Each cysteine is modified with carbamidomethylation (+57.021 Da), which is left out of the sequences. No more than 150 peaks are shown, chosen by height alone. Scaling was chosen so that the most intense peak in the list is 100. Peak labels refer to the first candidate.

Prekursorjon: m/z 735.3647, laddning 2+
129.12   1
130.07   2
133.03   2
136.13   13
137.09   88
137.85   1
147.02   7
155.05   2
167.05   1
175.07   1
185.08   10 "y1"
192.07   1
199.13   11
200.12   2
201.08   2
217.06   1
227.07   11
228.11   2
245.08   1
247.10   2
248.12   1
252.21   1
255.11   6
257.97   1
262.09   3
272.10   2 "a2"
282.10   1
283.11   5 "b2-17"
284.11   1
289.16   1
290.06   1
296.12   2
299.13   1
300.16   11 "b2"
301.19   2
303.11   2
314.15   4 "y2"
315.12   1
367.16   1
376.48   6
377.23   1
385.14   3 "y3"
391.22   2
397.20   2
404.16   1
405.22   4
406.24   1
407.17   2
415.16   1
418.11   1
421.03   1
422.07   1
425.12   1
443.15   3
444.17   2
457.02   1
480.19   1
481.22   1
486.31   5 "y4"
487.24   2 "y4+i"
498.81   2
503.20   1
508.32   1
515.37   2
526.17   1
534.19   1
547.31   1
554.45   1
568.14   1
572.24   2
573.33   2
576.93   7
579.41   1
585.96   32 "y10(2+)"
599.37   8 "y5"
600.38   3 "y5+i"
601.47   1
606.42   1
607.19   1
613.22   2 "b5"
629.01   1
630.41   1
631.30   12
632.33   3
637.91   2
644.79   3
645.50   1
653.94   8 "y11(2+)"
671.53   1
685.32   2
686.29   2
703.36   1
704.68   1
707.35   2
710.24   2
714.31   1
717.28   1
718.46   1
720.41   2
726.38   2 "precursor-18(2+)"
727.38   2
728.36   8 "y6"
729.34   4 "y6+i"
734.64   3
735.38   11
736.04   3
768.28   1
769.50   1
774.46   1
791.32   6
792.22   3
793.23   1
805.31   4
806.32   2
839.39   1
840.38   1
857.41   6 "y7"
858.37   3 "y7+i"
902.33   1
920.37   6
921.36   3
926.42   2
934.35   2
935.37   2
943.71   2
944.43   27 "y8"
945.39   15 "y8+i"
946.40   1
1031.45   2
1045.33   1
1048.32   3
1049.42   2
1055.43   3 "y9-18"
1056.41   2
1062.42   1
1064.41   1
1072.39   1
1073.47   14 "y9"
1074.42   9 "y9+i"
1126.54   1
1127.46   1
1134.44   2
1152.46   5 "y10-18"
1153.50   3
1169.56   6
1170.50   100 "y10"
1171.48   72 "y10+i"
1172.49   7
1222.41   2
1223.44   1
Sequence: YK[+8.0142]PESEELTAER[+10.0083]
ID confidence: 0.99
Other candidates: none in contention
Mods: a heavy SILAC label on K2 and a heavy SILAC label on R12
Molecular formula: C50[13C]12H98N10[15N]6O24
Precursor mass error: -1.1 ppm
Bonds covered: 11 of 11
Protein match: Protein disulfide-isomerase (P4HB, P07237)
Species: Homo sapiens
Residues the ladder does not order: none

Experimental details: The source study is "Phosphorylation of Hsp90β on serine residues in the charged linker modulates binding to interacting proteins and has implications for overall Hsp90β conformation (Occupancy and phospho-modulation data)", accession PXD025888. The biological source of the sample is Homo sapiens. Instrument used: Orbitrap Fusion. MS2 resolution: low (0.5 m/z tolerance).